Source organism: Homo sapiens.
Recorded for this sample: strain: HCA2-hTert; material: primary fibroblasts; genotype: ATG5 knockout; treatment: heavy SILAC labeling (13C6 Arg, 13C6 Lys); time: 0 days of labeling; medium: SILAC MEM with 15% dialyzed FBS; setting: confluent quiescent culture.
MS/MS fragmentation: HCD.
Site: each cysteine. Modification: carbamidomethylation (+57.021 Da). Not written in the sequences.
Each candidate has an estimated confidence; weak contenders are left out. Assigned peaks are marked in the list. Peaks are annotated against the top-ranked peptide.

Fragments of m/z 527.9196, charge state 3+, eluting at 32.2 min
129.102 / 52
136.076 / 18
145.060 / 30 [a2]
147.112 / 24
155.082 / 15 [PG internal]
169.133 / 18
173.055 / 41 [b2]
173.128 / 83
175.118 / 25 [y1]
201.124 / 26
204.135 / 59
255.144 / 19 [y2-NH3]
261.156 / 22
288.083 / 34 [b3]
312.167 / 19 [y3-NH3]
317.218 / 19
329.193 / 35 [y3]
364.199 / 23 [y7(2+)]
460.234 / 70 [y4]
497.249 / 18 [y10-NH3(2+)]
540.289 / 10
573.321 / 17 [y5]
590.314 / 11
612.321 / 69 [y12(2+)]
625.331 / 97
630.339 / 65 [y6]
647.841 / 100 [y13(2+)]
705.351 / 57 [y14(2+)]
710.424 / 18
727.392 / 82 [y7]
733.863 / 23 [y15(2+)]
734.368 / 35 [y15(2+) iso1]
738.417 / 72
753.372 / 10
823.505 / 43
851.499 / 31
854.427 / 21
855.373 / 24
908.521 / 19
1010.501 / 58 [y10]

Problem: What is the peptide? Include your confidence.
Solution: N(+0.98)GDAGRPGEPGLMGPR (confident)

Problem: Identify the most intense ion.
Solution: The ion y13(2+) accounts for m/z 647.841: the last 13 residues (AGRPGEPGLMGPR), charge 2+.

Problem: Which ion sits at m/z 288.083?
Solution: m/z 288.083 is identified as b3, representing the first 3 residues (NGD), charge 1+.

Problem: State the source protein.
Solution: Collagen alpha-2(I) chain (COL1A2, P08123), residues 435 to 450.